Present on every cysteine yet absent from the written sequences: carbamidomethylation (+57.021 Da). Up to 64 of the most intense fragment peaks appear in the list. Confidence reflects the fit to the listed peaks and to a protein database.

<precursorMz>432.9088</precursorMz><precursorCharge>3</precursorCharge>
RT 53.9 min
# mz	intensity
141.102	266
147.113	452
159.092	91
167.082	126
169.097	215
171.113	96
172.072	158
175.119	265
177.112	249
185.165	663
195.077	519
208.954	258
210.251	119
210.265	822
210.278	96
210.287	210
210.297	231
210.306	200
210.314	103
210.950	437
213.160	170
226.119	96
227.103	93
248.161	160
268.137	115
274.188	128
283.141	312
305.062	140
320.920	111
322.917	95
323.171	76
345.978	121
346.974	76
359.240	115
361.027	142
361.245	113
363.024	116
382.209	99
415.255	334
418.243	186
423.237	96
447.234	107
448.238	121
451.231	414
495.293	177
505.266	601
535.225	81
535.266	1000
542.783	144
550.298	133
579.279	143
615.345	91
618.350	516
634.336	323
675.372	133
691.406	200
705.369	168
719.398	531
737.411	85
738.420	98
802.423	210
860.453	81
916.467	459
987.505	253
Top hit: VLPAGGPAVTCVR
Confidence: almost certain, 99%
PTMs: only the fixed ones
Elemental formula: C56H97N17O16S
Monoisotopic mass: 1295.7020 Da
Intensity explained: 34%
Bonds covered: 9 of 12
Observed mass: 1295.705 Da
Annotated peaks: y1 at 175.119, y2 at 274.188, y4 at 535.266, y4 2+ at 268.137, y5 at 634.336, y6 at 705.369, y7 at 802.423, y9 at 916.467, y10 at 987.505, y11 2+ at 542.783, b2 at 213.160, b6 at 495.293, a2 at 185.165, int PAG at 226.119, int PAGG at 283.141, int PAGGPA at 451.231

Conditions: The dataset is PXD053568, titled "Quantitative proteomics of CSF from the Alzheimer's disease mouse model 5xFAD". Material from Mus musculus was analysed. The study tests how amyloid pathology in the 5xFAD Alzheimer's disease mouse model changes the cerebrospinal fluid proteome, using an improved CSF collection method. CSF from 7-month-old 5xFAD mice and wild-type littermates (n = 5 each) was analysed by label-free LC-MS/MS with both data-dependent and data-independent acquisition. Conditions of this sample: material: cerebrospinal fluid. Protein cleavage by trypsin. Mass spectrometer Q Exactive HF, fragmentation HCD.